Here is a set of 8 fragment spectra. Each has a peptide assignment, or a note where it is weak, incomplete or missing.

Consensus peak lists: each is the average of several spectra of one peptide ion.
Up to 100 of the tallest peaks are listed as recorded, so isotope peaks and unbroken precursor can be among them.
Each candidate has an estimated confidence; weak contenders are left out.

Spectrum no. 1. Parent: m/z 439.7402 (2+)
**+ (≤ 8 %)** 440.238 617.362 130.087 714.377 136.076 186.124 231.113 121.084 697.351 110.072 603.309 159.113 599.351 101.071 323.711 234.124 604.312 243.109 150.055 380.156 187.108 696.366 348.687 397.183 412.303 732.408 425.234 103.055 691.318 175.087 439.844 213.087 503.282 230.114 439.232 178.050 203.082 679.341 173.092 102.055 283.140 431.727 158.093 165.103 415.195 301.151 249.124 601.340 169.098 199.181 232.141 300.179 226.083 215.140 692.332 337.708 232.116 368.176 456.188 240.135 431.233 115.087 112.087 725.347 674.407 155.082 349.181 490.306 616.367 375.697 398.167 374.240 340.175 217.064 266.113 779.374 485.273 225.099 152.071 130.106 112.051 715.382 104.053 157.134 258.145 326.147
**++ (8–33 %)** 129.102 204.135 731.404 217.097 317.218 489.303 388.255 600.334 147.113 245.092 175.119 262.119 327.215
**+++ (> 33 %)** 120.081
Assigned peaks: 101.071 [Q immonium], 120.081 [F immonium], 121.084 [F immonium iso1], 129.102 [y1-H2O], 130.087 [y1-NH3], 130.106 [y1-H2O iso1], 147.113 [y1], 155.082 [int TA-H2O], 173.092 [int TA], 186.124 [y2-H2O], 187.108 [y2-NH3], 204.135 [y2], 230.114 [int QT], 234.124 [a2], 243.109 [int NQ], 245.092 [b2-NH3], 262.119 [b2], 283.140 [int QTA-H2O], 300.179 [y6-H2O 2+], 301.151 [int QTA], 317.218 [y3], 388.255 [y4], 415.195 [int NQTA], 489.303 [y5], 490.306 [y5 iso1], 599.351 [y6-H2O], 600.334 [y6-NH3], 601.340 [y6-NH3 iso1], 617.362 [y6], 731.404 [y7], 732.408 [y7 iso1]
Possible peptides: {"FNQTALGK": "99%"}
Backbone bonds with an ion: 7 of 7

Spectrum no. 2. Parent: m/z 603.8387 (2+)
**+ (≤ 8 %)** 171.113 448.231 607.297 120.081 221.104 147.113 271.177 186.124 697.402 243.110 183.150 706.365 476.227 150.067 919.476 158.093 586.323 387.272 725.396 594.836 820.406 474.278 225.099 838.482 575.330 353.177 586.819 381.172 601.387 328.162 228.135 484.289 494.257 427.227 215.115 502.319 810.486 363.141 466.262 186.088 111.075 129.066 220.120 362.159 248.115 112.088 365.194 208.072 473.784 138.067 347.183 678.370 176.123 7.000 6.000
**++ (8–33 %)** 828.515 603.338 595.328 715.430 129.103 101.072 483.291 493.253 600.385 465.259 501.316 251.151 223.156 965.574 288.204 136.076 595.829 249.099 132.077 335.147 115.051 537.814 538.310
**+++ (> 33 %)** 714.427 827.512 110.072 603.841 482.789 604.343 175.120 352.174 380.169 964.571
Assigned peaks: 101.072 [Q immonium], 110.072 [H immonium], 111.075 [H immonium iso1], 112.088 [R-NH3 immonium], 115.051 [b2], 158.093 [y1-NH3], 175.120 [y1], 176.123 [y1 iso1], 186.088 [int GQ], 215.115 [a3], 223.156 [int HL-CO], 225.099 [b3-H2O], 228.135 [int LN], 243.110 [b3], 251.151 [int HL], 271.177 [y2-NH3], 288.204 [y2], 328.162 [int NVN], 352.174 [a4], 353.177 [a4 iso1], 362.159 [b4-H2O], 363.141 [b4-NH3], 365.194 [int HLN], 380.169 [b4], 381.172 [b4 iso1], 387.272 [y3], 427.227 [int NVNV], 465.259 [a5], 466.262 [a5 iso1], 474.278 [y8-NH3 2+], 476.227 [b5-NH3], 482.789 [y8 2+], 483.291 [y8 2+ iso1], 493.253 [b5], 494.257 [b5 iso1], 501.316 [y4], 502.319 [y4 iso1], 575.330 [y10 2+], 594.836 [p-H2O 2+], 595.328 [p-NH3 2+], 595.829 [p-NH3 2+ iso1], 600.385 [y5], 601.387 [y5 iso1], 603.841 [p 2+], 604.343 [p 2+ iso1], 607.297 [b6], 678.370 [a7], 697.402 [y6-NH3], 706.365 [b7], 714.427 [y6], 715.430 [y6 iso1], 810.486 [y7-NH3], 820.406 [b8], 827.512 [y7], 828.515 [y7 iso1], 919.476 [b9], 964.571 [y8], 965.574 [y8 iso1]
Possible peptides: {"GGQHLNVNVLR": "99%"}
Backbone bonds with an ion: 10 of 10
From protein: Autonomous glycyl radical cofactor (grcA, P68066)
Organism: Escherichia coli

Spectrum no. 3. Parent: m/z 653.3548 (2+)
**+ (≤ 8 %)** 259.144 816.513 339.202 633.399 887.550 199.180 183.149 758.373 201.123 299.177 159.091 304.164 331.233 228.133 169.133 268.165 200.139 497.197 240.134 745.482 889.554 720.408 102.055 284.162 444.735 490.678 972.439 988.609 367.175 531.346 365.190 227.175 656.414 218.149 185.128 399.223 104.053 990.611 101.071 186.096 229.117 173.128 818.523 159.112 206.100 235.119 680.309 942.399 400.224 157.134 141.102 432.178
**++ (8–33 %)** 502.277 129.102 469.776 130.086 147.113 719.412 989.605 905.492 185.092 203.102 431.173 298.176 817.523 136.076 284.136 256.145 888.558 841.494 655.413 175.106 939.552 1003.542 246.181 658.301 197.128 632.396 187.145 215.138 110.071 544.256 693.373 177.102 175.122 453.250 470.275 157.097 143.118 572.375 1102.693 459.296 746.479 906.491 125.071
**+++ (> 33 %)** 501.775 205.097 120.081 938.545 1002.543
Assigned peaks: 104.053 [M immonium], 120.081 [F immonium], 129.102 [y1-H2O], 130.086 [y1-NH3], 147.113 [y1], 159.091 [W immonium], 177.102 [a2], 205.097 [b2], 206.100 [b2 iso1], 246.181 [y2], 304.164 [b3], 431.173 [int PWM(ox)], 432.178 [int PWM(ox) iso1], 444.735 [y7-NH3 2+], 453.250 [y7 2+], 459.296 [y4], 469.776 [y8-CH4SO 2+], 470.275 [y8-CH4SO 2+ iso1], 501.775 [y8 2+], 502.277 [y8 2+ iso1], 544.256 [int PWM(ox)I], 572.375 [y5], 655.413 [y6-CH4SO], 656.414 [y6-CH4SO iso1], 658.301 [int PWM(ox)IN], 719.412 [y6], 720.408 [y6 iso1], 841.494 [y7-CH4SO], 905.492 [y7], 906.491 [y7 iso1], 938.545 [y8-CH4SO], 939.552 [y8-CH4SO iso1], 1002.543 [y8], 1003.542 [y8 iso1]
Possible peptides: {"FGVPWM(ox)INVVK": "99%"}
Backbone bonds with an ion: 8 of 10
From protein: Protein YjdN (yjdN, P16681)
Organism: Escherichia coli

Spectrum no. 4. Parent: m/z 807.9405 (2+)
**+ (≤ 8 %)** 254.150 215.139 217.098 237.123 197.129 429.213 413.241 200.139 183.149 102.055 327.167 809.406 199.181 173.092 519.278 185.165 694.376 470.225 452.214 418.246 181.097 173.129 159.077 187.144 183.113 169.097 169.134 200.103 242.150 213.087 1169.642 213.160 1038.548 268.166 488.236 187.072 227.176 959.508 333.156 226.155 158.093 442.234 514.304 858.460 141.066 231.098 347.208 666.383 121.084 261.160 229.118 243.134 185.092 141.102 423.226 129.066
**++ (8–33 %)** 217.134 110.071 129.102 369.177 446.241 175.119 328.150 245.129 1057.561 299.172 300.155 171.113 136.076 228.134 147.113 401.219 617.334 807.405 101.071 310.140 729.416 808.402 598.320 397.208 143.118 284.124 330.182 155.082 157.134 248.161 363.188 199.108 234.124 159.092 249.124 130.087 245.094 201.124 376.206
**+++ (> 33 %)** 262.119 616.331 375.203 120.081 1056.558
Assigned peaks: 102.055 [E immonium], 120.081 [F immonium], 121.084 [F immonium iso1], 129.102 [y1-H2O], 130.087 [y1-NH3], 147.113 [y1], 155.082 [int PG], 171.113 [int PT-CO], 181.097 [int PT-H2O], 199.108 [int PT], 200.139 [int NL-CO], 213.087 [int TE-H2O], 215.139 [int EL-CO], 228.134 [int NL], 231.098 [int TE], 234.124 [a2], 243.134 [int EL], 245.094 [b2-NH3], 248.161 [y2], 254.150 [int PGV], 262.119 [b2], 268.166 [int LPG], 299.172 [int NLA], 310.140 [int PTE-H2O], 328.150 [int PTE], 347.208 [a3], 363.188 [y3], 369.177 [int PGVD], 375.203 [b3], 376.206 [b3 iso1], 397.208 [int ELPG], 418.246 [a4], 429.213 [b4-NH3], 446.241 [b4], 470.225 [int PGVDT], 519.278 [y5], 598.320 [y6-H2O], 616.331 [y6], 617.334 [y6 iso1], 729.416 [y7], 858.460 [y8], 959.508 [y9], 1038.548 [y10-H2O], 1056.558 [y10], 1057.561 [y10 iso1], 1169.642 [y11]
Possible peptides: {"FNLAIPTELPGVDTK": "99%"}
Backbone bonds with an ion: 12 of 14
From protein: Phosphoenolpyruvate carboxykinase (ATP) (pckA, P22259)
Organism: Escherichia coli

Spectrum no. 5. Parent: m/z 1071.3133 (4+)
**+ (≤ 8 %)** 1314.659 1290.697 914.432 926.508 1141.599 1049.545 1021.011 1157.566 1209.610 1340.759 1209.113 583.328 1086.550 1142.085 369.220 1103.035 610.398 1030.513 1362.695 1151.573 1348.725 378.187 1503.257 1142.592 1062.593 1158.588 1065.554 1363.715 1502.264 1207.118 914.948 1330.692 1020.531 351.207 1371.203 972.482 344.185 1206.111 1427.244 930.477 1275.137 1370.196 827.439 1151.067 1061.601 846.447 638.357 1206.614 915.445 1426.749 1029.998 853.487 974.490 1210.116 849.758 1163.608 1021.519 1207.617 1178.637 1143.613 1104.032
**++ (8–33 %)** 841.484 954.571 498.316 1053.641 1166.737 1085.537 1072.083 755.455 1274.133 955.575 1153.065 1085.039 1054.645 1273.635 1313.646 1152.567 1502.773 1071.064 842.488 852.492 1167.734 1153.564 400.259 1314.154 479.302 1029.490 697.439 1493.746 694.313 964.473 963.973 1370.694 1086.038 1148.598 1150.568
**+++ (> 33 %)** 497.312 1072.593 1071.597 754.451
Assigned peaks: 351.207 [int PPGV], 369.220 [y8-NH3 2+], 378.187 [b3], 400.259 [y4], 497.312 [y5], 498.316 [y5 iso1], 610.398 [y6], 697.439 [y7], 754.451 [y8], 755.455 [y8 iso1], 841.484 [y9], 842.488 [y9 iso1], 954.571 [y10], 955.575 [y10 iso1], 974.490 [b17 2+], 1030.513 [b10], 1053.641 [y11], 1054.645 [y11 iso1], 1103.035 [b19 2+], 1152.567 [b20 2+], 1153.065 [b20 2+ iso1], 1153.564 [b20 2+ iso2], 1166.737 [y12], 1167.734 [y12 iso1], 1209.113 [b21 2+], 1209.610 [b21 2+ iso1], 1210.116 [b21 2+ iso2], 1273.635 [b22 2+], 1274.133 [b22 2+ iso1], 1493.746 [b27-NH3 2+], 1502.264 [b27 2+], 1502.773 [b27 2+ iso1], 1503.257 [b27 2+ iso2]
Possible peptides: {"FVMPGAALNEDEFRQLEEQVLEIESGAILVISGSLPPGVK": "90%"}
Backbone bonds with an ion: 17 of 39
From protein: ATP-dependent 6-phosphofructokinase isozyme 2 (pfkB, P06999)
Organism: Escherichia coli

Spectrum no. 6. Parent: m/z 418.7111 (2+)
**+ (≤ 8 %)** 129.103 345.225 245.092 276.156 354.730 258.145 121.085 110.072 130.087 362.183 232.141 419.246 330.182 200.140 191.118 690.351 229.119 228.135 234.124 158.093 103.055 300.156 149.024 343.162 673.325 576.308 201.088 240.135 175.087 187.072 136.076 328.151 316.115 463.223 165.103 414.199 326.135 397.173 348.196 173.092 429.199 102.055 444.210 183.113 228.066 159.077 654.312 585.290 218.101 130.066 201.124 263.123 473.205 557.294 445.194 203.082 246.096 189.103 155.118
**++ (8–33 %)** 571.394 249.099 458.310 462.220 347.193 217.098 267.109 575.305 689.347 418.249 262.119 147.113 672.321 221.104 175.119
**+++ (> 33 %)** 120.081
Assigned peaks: 102.055 [E immonium], 120.081 [F immonium], 121.085 [F immonium iso1], 129.103 [y1-H2O], 130.087 [y1-NH3], 147.113 [y1], 159.077 [int DA-CO], 173.092 [int AE-CO], 187.072 [int DA], 200.140 [int NI-CO], 201.088 [int AE], 201.124 [int ID-CO], 228.135 [int NI], 229.119 [int ID], 234.124 [a2], 245.092 [b2-NH3], 246.096 [b2-NH3 iso1], 258.145 [y2-H2O], 262.119 [b2], 263.123 [b2 iso1], 276.156 [y2], 300.156 [int IDA], 316.115 [int DAE], 343.162 [int NID], 347.193 [y3], 348.196 [y3 iso1], 414.199 [int NIDA], 429.199 [int IDAE], 444.210 [y4-H2O], 445.194 [y4-NH3], 462.220 [y4], 463.223 [y4 iso1], 473.205 [b4-NH3], 557.294 [y5-H2O], 575.305 [y5], 576.308 [y5 iso1], 689.347 [y6], 690.351 [y6 iso1]
Possible peptides: {"FNIDAEK": "99%"}
Backbone bonds with an ion: 6 of 6

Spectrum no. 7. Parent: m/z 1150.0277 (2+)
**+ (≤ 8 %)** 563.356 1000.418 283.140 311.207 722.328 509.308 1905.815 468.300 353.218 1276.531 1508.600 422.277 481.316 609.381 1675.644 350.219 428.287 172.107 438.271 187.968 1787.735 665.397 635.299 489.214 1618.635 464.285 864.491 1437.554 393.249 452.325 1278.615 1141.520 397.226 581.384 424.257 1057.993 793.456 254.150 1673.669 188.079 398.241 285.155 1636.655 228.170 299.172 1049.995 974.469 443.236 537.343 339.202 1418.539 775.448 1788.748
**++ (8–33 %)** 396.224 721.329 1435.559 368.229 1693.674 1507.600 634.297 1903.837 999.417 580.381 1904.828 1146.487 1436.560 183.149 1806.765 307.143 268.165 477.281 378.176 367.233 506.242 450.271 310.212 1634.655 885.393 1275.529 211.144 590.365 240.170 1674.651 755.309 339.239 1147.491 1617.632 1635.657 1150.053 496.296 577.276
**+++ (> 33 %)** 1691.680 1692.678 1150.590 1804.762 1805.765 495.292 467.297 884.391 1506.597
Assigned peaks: 183.149 [int PI-CO], 211.144 [int PI], 268.165 [int GPI], 283.140 [b4], 299.172 [int IGQ], 307.143 [y2], 310.212 [int PIV], 339.202 [int AGPI], 367.233 [int GPIV], 368.229 [a5], 378.176 [y3], 396.224 [b5], 397.226 [b5 iso1], 398.241 [int VIGQ], 467.297 [a6], 468.300 [a6 iso1], 477.281 [b6-H2O], 489.214 [y4-NH3], 495.292 [b6], 496.296 [b6 iso1], 506.242 [y4], 577.276 [y5], 590.365 [b7-H2O], 634.297 [y6], 635.299 [y6 iso1], 665.397 [b8], 721.329 [y7], 722.328 [y7 iso1], 775.448 [b9-H2O], 793.456 [b9], 864.491 [b10], 884.391 [y8], 885.393 [y8 iso1], 999.417 [y9], 1000.418 [y9 iso1], 1141.520 [p-NH3 2+], 1146.487 [y10], 1147.491 [y10 iso1], 1275.529 [y11], 1276.531 [y11 iso1], 1418.539 [y12-NH3], 1435.559 [y12], 1436.560 [y12 iso1], 1437.554 [y12 iso2], 1506.597 [y13], 1507.600 [y13 iso1], 1508.600 [y13 iso2], 1617.632 [y14-NH3], 1618.635 [y14-NH3 iso1], 1634.655 [y14], 1635.657 [y14 iso1], 1636.655 [y14 iso2], 1673.669 [y15-H2O], 1674.651 [y15-NH3], 1675.644 [y15-NH3 iso1], 1691.680 [y15], 1692.678 [y15 iso1], 1693.674 [y15 iso2], 1787.735 [y16-NH3], 1788.748 [y16-NH3 iso1], 1804.762 [y16], 1805.765 [y16 iso1], 1806.765 [y16 iso2], 1903.837 [y17], 1904.828 [y17 iso1], 1905.815 [y17 iso2]
Possible peptides: {"GAGPIVIGQAC(cam)EFDYSGAQAC(cam)K": "99%"}
Backbone bonds with an ion: 17 of 21
From protein: Carbamoyl phosphate synthase large chain (carB, P00968)
Organism: Escherichia coli

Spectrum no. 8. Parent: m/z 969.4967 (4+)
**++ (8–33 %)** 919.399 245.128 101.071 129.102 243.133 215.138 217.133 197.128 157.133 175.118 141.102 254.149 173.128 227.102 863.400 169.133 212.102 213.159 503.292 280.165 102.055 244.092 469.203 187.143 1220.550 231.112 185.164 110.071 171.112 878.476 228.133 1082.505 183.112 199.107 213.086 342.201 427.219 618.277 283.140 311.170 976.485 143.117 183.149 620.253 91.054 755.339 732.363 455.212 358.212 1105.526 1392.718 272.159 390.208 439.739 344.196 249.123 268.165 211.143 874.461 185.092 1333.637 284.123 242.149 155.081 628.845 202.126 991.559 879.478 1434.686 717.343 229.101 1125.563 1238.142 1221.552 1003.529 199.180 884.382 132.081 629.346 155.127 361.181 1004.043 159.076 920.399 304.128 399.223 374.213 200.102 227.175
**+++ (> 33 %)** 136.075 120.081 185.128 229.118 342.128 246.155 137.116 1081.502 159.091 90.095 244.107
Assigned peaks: 101.071 [Q immonium], 102.055 [E immonium], 110.071 [H immonium], 120.081 [F immonium], 136.075 [Y immonium], 175.118 [y1], 231.112 [b2-H2O], 244.092 [int DGA], 246.155 [y2], 249.123 [b2], 254.149 [int ASI-H2O], 268.165 [int PAV], 272.159 [int ASI], 283.140 [int NPA], 344.196 [b3-H2O], 358.212 [int PFL], 361.181 [y3], 618.277 [y6], 755.339 [y7], 884.382 [y8], 1125.563 [y10], 1392.718 [y13]
Possible peptides: {"FTLSQPFAPFLYTLAN(deam)DGASIINPAVLKEHAADDAR": "45%", "FTLSQPFAPFLYTLANDGASIIN(deam)PAVLKEHAADDAR": "40%"}
From protein: Probable D,D-dipeptide-binding periplasmic protein DdpA (ddpA, P76128)
Organism: Escherichia coli

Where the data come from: Biological source: Escherichia coli. Spectra were acquired by HCD fragmentation.